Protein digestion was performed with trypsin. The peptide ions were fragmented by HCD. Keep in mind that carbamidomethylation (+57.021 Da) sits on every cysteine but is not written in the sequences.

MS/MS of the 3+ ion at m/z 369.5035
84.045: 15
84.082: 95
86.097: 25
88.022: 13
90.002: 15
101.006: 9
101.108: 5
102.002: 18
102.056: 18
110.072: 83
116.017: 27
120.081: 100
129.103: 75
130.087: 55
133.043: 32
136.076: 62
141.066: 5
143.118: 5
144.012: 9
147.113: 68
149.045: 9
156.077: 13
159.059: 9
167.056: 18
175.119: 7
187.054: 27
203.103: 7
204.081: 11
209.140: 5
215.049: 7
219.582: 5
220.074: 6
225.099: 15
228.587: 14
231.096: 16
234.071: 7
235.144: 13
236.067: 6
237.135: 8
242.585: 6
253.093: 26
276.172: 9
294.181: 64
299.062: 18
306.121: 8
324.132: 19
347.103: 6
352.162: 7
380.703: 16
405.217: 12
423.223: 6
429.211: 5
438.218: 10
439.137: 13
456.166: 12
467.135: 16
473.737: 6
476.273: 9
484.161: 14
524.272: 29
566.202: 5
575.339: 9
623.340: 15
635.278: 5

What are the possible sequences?
CADHVTEFK, 0.99

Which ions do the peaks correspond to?
E-H2O immonium 84.045 | K-NH3 immonium 84.082 | K immonium 101.108 | E immonium 102.056 | H immonium 110.072 | F immonium 120.081 | y1-H2O 129.103 | y1-NH3 130.087 | a1 133.043 | y1 147.113 | int(TE-CO) 203.103 | a2 204.081 | int(HV-CO) 209.140 | int(DH-CO) 225.099 | int(TE) 231.096 | int(HV) 237.135 | b4++ 242.585 | int(DH) 253.093 | y2-H2O 276.172 | y2 294.181 | int(ADH) 324.132 | b3 347.103 | int(DHV) 352.162 | y6++ 380.703 | y3-H2O 405.217 | y3 423.223 | y7-H2O++ 429.211 | y7++ 438.218 | a4 456.166 | y8++ 473.737 | b4 484.161 | y4 524.272 | y5 623.340

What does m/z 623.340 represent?
For m/z 623.340, the assignment is y5: the last 5 residues (VTEFK), charge 1+.